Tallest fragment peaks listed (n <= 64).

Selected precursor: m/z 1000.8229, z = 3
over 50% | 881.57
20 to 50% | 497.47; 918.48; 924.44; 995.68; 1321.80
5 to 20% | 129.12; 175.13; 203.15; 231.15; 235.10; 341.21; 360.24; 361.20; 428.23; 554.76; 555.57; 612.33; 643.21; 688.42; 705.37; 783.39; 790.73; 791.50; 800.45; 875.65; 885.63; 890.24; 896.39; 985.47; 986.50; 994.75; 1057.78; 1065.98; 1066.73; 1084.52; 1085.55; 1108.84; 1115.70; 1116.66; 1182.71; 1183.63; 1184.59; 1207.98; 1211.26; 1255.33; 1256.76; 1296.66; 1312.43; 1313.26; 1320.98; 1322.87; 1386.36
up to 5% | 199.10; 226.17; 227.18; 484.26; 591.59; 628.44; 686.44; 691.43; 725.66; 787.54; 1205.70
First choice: MVEPENAVTITPLRPEDDYSPREWR
Estimated confidence: 0.99
Mass error: +0.7 ppm | Share of listed intensity explained: 45% | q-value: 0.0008 | Organism: Mus musculus | Observed mass: 2999.447 Da
Assignments:
y1	175.13
a2	203.15
b2	231.15
b3	360.24
y2	361.20
y7^2+	497.47
y8^2+	554.76
y9^2+	612.33
y4-H2O	628.44
y22^3+	881.57
y23^3+	924.44
b18-H2O^2+	995.68
y17^2+	1065.98
b10	1084.52
b10 isotope	1085.55
y18^2+	1115.70
y20^2+	1207.98
y22-H2O^2+ or b23-NH3^2+	1312.43
b23^2+ or y22^2+	1320.98

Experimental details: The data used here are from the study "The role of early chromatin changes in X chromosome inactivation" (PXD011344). Origin (species): Mus musculus. Conditions of this sample: strain: TX1072 female embryonic stem cell line or derived clone; material: embryonic stem cell nuclear extract; extract: anti-FLAG immunoprecipitation, on-bead digest. Proteins were digested with trypsin. Fragmentation was carried out by HCD, with Orbitrap Fusion as the instrument. Fragment tolerance: 0.5 m/z.